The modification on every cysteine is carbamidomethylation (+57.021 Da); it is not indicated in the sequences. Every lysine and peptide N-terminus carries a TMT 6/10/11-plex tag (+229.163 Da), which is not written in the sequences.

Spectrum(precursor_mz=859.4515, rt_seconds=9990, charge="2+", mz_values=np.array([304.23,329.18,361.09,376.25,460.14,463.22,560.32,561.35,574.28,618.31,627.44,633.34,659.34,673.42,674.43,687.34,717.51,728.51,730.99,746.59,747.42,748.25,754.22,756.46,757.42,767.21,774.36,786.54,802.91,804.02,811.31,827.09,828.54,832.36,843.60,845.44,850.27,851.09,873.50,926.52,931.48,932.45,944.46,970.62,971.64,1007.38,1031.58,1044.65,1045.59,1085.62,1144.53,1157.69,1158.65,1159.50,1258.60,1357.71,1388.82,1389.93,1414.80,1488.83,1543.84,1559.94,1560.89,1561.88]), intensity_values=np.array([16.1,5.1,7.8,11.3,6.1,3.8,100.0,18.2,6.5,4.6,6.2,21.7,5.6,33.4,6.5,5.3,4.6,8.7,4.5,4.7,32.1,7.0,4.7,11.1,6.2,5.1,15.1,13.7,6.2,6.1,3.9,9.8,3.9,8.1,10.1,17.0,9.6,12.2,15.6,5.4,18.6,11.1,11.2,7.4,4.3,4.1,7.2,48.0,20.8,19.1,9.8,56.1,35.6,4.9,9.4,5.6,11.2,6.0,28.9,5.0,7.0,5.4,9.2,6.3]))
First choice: MVNLSVPDTIDER (99%)
Formula: C70[13C]4H125N18[15N]O25S; Calculated monoisotopic mass: 1716.8919 Da; Share of listed intensity explained: 30%; Cleavages seen: 10 of 12; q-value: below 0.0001; Measured neutral mass: 1716.888 Da
Ions assigned: [(1414.80, "b11"), (633.34, "y5"), (1085.62, "b8"), (845.44, "y7"), (304.23, "y2"), (873.50, "b6"), (774.36, "b5"), (944.46, "y8"), (756.46, "b5-H2O"), (1144.53, "y10"), (850.27, "prec-H2O++"), (1258.60, "y11"), (361.09, "b1"), (970.62, "b7"), (1031.58, "y9"), (1543.84, "b12"), (574.28, "b3"), (1357.71, "y12"), (659.34, "a4"), (926.52, "y8-H2O"), (687.34, "b4"), (746.59, "a5"), (971.64, "b7 M+1")]

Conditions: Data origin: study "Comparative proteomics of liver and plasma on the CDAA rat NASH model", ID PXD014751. The sample analysed here came from Rattus norvegicus. Recorded for this sample: strain: Han Wistar (RjHan:WI); time: 12 weeks on diet; diet: CDAA and CSAA animals mixed in one TMT plex. The sample was digested using trypsin. These are CID spectra acquired on Orbitrap Fusion Lumos. Fragment m/z values are accurate only to about 0.5.